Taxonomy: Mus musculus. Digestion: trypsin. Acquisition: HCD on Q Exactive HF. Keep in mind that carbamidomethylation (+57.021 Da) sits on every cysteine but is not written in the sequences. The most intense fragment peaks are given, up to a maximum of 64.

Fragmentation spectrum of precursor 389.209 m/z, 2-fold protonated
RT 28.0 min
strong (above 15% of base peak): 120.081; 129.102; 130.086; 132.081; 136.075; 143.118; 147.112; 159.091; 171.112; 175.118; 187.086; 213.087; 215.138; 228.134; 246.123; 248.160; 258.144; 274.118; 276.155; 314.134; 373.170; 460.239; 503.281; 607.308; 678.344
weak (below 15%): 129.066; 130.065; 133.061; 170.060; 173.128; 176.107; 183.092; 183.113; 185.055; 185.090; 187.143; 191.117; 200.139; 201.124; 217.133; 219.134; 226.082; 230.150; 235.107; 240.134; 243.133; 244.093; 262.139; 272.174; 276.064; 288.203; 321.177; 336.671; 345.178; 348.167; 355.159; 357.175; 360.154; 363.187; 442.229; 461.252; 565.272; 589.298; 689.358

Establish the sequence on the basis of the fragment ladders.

The precursor has m/z 389.209 and charge 2+, which gives a neutral mass of 776.403 Da.

y-ion series, C-terminus onward, starting at 19.018 (water plus a proton):
y1 147.112: +128.094 = K
y2 248.160: +101.048 = T
y3 363.187: +115.027 = D
y4 460.239: +97.052 = P
y5 607.308: +147.069 = F
y6 678.344: +71.036 = A
From the final y ion to the full peptide (MH+): 99.07 = V

Match = VAFPDTK, mass (calc.) = 776.407 Da.

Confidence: near certain, 99%
Marked peaks: imm(F) = 120.081 | y1-H2O = 129.102 | y1-NH3 = 130.086 | a2 = 143.118 | y1 = 147.112 | b2 = 171.112 | y2-H2O = 230.150 | y2 = 248.160 | internal-PDT = 314.134 | y3-H2O = 345.178 | internal-FPD = 360.154 | y3 = 363.187 | y4-H2O = 442.229 | y4 = 460.239 | y5-H2O = 589.298 | y5 = 607.308 | y6 = 678.344